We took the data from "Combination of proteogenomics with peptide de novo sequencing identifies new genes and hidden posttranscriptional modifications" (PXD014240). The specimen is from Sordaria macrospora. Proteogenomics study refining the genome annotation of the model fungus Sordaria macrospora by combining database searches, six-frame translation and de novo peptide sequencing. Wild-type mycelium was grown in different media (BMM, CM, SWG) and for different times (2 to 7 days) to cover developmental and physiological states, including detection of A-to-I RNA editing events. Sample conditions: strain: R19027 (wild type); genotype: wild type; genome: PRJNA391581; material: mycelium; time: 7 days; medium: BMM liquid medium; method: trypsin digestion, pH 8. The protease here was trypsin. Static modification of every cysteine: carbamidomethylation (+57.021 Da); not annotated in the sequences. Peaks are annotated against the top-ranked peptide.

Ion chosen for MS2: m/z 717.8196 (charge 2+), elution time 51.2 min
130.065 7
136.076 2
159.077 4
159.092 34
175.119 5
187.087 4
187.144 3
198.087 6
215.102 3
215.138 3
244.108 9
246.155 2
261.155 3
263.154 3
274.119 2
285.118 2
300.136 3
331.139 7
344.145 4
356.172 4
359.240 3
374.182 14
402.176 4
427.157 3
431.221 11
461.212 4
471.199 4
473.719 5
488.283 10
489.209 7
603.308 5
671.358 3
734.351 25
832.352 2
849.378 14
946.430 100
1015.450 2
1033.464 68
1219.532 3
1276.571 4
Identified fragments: 175.12 [y1] | 246.16 [y2] | 359.24 [y3] | 488.28 [y4] | 603.31 [y5] | 734.35 [y6] | 849.38 [y7] | 946.43 [y8] | 473.72 [y8++] | 1033.46 [y9] | 1219.53 [y10] | 1276.57 [y11] | 159.08 [b2] | 402.18 [b4] | 489.21 [b5] | 832.35 [y7-NH3] | 1015.45 [y9-H2O] | 198.09 [b3-H2O] | 471.20 [b5-H2O] | 374.18 [a4] | 461.21 [a5] | 244.11 [internal GW] | 274.12 [internal WS] | 331.14 [internal SGW] | 159.09 [imm. W]
Proposed peptides:
  ASGWSPDMDELAR, 0.99
Elemental formula: C60H91N17O22S | Theoretical neutral mass: 1433.6245 Da | Error: +0.1 ppm | Share of listed intensity explained: 86% | Bonds covered: 11 of 12 | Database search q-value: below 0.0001